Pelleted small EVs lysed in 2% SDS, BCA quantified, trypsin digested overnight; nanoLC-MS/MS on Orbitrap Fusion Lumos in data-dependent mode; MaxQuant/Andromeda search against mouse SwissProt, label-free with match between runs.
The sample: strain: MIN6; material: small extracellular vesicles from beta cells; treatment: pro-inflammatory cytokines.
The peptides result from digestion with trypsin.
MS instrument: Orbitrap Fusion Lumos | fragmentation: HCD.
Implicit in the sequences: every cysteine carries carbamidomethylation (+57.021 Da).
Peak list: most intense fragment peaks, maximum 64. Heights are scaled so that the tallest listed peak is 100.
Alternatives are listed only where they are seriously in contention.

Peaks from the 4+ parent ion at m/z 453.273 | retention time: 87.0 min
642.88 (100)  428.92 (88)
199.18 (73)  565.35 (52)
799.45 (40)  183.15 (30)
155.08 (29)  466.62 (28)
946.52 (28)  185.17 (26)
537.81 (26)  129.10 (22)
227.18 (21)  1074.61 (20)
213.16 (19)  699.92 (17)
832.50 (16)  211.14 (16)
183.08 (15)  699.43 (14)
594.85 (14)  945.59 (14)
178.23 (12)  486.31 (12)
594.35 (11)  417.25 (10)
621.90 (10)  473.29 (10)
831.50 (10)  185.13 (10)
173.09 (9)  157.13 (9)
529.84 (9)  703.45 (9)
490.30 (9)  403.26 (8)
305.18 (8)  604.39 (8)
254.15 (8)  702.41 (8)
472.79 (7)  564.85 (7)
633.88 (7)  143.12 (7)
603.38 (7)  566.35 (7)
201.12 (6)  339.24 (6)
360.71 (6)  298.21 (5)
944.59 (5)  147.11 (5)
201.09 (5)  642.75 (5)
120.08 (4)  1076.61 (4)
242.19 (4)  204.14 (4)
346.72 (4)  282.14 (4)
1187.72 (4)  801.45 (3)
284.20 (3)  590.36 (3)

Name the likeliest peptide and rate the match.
{"EAVILPIKFPHLFTGK": "99%"}

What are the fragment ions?
y11²⁺ at 642.88, y11³⁺ at 428.92, y7 at 799.45, internal-LP-CO at 183.15, y12³⁺ at 466.62, y8 at 946.52, internal-VI-CO at 185.17, y9²⁺ at 537.81, y1-H2O at 129.10, y9 at 1074.61, internal-VI at 213.16, y15-NH3²⁺ at 832.50, internal-LP at 211.14, b2-H2O at 183.08, y12²⁺ at 699.43, y10²⁺ M+1 at 594.85, internal-PIKF at 486.31, y10²⁺ at 594.35, a2 at 173.09, y3 at 305.18, y11-H2O²⁺ at 633.88, internal-PIK at 339.24, y1 at 147.11, b2 at 201.09, immonium F at 120.08, internal-IK at 242.19, y2 at 204.14, b3-H2O at 282.14, internal-AVI at 284.20
Looks chimeric with: LIALLEVLSQKK [z=3] - b2 at 227.18, b3 at 298.21, y4 at 490.30, y5 at 603.38, y7 at 831.50